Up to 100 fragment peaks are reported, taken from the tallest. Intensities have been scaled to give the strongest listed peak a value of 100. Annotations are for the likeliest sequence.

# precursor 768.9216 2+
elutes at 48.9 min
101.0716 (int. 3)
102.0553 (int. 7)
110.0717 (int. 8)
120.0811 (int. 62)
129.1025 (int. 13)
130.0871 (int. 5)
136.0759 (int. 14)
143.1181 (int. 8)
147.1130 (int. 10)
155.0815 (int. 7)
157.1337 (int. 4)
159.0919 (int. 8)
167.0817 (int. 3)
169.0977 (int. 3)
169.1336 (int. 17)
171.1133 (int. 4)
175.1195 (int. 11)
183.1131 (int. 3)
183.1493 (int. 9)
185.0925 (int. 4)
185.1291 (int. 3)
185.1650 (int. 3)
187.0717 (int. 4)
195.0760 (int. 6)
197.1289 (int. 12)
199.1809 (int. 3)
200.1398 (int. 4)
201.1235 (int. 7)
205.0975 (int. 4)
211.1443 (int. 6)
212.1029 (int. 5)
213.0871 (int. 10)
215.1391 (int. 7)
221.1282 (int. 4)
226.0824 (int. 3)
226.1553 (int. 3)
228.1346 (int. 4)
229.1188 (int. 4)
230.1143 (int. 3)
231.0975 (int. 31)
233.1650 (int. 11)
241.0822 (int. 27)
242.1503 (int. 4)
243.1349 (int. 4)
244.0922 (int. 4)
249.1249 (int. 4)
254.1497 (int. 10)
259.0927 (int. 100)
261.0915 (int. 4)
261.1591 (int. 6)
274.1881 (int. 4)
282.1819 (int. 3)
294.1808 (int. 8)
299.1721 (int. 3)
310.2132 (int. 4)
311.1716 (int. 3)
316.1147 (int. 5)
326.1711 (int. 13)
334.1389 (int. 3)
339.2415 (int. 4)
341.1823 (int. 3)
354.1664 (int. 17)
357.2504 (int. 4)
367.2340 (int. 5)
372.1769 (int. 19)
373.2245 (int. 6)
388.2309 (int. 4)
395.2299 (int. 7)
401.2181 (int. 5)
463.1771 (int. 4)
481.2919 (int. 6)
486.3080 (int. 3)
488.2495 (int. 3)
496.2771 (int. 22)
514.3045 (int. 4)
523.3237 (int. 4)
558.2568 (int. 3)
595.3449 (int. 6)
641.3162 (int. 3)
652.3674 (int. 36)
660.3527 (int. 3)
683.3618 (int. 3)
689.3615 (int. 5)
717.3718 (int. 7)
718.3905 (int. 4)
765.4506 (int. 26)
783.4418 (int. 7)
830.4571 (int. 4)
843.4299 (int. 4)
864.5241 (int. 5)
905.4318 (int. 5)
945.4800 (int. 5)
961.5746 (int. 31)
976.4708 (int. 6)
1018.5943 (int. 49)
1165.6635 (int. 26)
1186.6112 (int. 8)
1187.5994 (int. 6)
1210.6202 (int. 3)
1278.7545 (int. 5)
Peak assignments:
147.1130	y(1)
294.1808	y(2)
395.2299	y(3)
496.2771	y(4)
595.3449	y(5)
652.3674	y(6)
765.4506	y(7)
864.5241	y(8)
961.5746	y(9)
481.2919	y(9)^2
1018.5943	y(10)
1165.6635	y(11)
1278.7545	y(12)
259.0927	b(2)
372.1769	b(3)
129.1025	y(1)-H2O
130.0871	y(1)-NH3
241.0822	b(2)-H2O
354.1664	b(3)-H2O
558.2568	b(5)-H2O
102.0553	a(1)
231.0975	a(2)
143.1181	int IG-CO
155.0815	int GP
169.1336	int PV-CO
171.1133	int IG
183.1131	int VT-H2O
197.1289	int PV
201.1235	int VT
205.0975	int FG
215.1391	int EI-CO
221.1282	int TF-CO
233.1650	int IF-CO
243.1349	int EI
249.1249	int TF
254.1497	int GPV
261.1591	int IF
310.2132	int PVI
367.2340	int GPVI
401.2181	int FGPV
120.0811	imm F
Putative IDs:
* EEIFGPVIGVTTFK	0.99
Modifications: none
Formula: C73H113N15O21
Calculated mass: 1535.8235 Da
Cleavages seen: 12 of 13
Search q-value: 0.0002
Observed mass: 1535.829 Da

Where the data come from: Digested with trypsin. The experiment used Q Exactive as its mass spectrometer.